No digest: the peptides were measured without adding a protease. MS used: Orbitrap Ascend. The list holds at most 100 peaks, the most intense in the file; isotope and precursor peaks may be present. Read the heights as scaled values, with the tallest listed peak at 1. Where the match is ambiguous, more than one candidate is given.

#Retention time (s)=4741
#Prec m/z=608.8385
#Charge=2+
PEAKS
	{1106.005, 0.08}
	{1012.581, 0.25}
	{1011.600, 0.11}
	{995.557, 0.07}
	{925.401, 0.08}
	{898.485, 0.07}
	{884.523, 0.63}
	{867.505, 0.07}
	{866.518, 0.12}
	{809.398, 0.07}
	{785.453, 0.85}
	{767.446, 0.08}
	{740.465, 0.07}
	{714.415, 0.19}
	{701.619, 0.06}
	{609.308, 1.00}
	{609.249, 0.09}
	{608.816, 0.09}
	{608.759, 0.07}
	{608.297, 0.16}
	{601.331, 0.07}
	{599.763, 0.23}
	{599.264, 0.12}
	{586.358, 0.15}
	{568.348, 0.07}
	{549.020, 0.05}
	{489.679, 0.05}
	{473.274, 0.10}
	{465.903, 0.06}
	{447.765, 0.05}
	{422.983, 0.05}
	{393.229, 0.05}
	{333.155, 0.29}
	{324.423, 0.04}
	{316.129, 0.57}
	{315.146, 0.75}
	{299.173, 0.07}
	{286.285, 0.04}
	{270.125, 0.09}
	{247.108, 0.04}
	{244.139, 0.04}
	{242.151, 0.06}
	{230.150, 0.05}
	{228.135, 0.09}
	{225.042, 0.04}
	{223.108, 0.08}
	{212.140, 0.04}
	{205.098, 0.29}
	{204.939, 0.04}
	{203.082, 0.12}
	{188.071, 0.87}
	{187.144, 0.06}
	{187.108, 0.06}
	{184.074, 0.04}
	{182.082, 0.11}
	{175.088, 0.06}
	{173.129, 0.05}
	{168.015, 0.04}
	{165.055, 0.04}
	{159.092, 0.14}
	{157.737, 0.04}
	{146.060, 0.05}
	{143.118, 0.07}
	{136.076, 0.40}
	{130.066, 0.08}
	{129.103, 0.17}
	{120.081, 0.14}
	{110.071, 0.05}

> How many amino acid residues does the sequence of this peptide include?
Length: 11 residues.

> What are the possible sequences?
GSTKVLQAVQW (confidence 99%)

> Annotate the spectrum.
ion	m/z
b8	785.453
y2-18	315.146
b9	884.523
y2-17	316.129
y2	333.155
y1	205.098
b10	1012.581
b7	714.415
b6	586.358
W immonium	159.092
b9-18	866.518
b5	473.274
b5-18^2+	228.135
b8-18	767.446
b10-17	995.557
QAV internal	299.173
b6-18	568.348
LQ internal	242.151
b8^2+	393.229
TK internal	230.150
TK-18 internal	212.140

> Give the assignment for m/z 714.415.
m/z 714.415 is identified as b7, representing the first 7 residues (GSTKVLQ), charge 1+.

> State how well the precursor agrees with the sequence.
The calculated m/z equals 608.8379; accordingly, the error equals +1.0 ppm.

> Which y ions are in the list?
y1 and y2.